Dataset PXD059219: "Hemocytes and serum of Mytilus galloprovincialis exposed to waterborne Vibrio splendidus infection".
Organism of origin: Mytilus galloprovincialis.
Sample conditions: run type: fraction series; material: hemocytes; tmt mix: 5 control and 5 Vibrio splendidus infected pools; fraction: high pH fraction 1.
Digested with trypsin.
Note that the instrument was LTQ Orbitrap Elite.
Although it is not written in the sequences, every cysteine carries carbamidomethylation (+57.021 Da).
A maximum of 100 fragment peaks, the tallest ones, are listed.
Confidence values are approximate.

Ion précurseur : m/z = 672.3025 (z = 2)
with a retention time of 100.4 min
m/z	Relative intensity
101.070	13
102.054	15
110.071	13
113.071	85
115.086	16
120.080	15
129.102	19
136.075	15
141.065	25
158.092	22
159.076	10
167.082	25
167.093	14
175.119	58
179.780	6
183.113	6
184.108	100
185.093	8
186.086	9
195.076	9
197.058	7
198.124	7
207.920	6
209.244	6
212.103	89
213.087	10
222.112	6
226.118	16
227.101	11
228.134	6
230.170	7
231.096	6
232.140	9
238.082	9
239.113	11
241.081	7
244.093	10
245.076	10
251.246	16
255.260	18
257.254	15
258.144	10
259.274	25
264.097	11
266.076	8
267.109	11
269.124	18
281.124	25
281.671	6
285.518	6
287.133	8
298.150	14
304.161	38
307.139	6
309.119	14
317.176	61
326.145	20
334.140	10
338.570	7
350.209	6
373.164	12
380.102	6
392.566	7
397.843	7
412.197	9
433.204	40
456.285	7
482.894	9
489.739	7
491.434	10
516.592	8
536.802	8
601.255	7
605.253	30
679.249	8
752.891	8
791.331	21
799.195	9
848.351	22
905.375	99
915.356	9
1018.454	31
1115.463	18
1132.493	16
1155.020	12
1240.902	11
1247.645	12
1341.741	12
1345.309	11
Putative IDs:
* [Delta:H(2)C(2)]-NANLGGWGDEER 0.85
* anything else 0.15
Mods: an acetaldehyde adduct on the N-terminus; Theoretical neutral mass: 1342.5902 Da; Mass error: +0.2 ppm; Bond coverage: 10 of 11; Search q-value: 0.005; Observed mass: 1342.590 Da
Annotated peaks:
  175.119 y1
  304.161 y2
  433.204 y3
  605.253 y5
  791.331 y6
  848.351 y7
  905.375 y8
  1018.454 y9
  1132.493 y10
  141.065 b1
  212.103 b2
  326.145 b3
  158.092 y1-NH3
  287.133 y2-NH3
  1115.463 y10-NH3
  195.076 b2-NH3
  309.119 b3-NH3
  113.071 a1
  184.108 a2
  298.150 a3
  186.086 internal-AN
  228.134 internal-NL
  245.076 internal-DE
  102.054 Imm-E